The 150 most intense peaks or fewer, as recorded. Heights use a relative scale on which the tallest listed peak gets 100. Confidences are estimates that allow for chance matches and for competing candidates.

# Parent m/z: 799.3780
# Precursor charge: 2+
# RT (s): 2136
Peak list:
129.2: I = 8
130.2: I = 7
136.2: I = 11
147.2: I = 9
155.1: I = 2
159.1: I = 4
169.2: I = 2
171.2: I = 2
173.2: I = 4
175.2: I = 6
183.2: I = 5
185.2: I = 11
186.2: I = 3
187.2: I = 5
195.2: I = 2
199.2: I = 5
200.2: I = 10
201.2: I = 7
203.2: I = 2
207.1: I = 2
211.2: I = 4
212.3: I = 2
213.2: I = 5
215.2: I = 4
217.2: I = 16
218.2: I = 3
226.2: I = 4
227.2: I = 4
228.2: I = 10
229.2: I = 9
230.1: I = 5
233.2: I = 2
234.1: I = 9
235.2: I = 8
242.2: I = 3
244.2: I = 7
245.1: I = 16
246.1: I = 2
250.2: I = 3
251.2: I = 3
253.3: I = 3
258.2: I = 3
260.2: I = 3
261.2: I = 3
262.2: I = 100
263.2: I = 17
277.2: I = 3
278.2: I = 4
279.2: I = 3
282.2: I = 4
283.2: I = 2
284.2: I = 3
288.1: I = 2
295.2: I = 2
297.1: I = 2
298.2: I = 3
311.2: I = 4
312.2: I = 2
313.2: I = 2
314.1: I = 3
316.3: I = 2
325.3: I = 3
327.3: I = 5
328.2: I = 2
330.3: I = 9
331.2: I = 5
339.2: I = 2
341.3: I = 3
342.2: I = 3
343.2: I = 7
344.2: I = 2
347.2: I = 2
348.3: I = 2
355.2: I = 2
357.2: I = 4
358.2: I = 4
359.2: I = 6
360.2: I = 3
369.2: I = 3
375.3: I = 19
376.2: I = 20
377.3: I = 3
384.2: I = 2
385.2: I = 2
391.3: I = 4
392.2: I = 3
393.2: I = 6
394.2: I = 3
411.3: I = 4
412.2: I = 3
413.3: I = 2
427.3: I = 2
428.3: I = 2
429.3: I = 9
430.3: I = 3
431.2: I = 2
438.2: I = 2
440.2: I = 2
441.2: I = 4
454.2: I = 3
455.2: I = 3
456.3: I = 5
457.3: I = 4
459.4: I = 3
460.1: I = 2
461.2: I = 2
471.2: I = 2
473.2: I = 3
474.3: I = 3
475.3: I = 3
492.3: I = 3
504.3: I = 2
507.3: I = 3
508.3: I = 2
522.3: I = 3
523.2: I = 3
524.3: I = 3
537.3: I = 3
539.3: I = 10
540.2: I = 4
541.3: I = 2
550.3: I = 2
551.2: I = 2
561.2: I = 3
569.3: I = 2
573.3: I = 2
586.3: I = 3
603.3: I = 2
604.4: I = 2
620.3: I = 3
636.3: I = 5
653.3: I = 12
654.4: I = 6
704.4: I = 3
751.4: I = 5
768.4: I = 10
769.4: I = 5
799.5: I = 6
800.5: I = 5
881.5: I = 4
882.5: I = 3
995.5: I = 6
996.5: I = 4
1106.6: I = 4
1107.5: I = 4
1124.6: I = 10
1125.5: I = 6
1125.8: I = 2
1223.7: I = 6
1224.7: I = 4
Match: FNLVENLDNYNDK
Assignment confidence: probable, 95%
Modifications: none | Chemical formula: C70H104N18O25 | Theoretical neutral mass: 1596.7420 Da | Precursor mass error: -0.3 ppm | Share of listed intensity explained: 40% | From protein: Hexamerin 70b (Hex70b, Q6J4Q1) | Protein positions: 62-74 | Taxon: Apis mellifera | Residues the ladder does not order: F1-L3, N11-D12
Fragment matches:
ion	m/z
y(2) or b(2)	262.2
y(3)	376.2
b(3)	375.3
b(2)-NH3 or y(2)-NH3	245.1
y(5)	653.3
Y immonium	136.2
y(9)	1124.6
y(4)	539.3
y(6)	768.4
a(2)	234.1
y(1)	147.2
y(1)-H2O	129.2
y(10)	1223.7
y(5) M+1	654.4
y(9) M+1	1125.5
y(8)	995.5
y(6)-NH3	751.4
y(6) M+1	769.4
y(5)-NH3	636.3
y(7)	881.5
b(3)-H2O	357.2
y(4) M+1	540.2
y(9)-NH3	1107.5
y(10) M+1	1224.7
y(8) M+1	996.5
y(3) M+1	377.3
y(4)-NH3	522.3
y(7) M+1	882.5
a(3)	347.2

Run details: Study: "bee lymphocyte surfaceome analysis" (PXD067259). The sample comes from Apis mellifera. Sample conditions: material: hemocytes; extract: cell-surface tryptic shaving peptides. Peptides were generated by digestion with trypsin. MS/MS on Orbitrap Exploris 240, fragmentation by HCD. Fragments were measured at unit resolution, so match them within 0.5 m/z.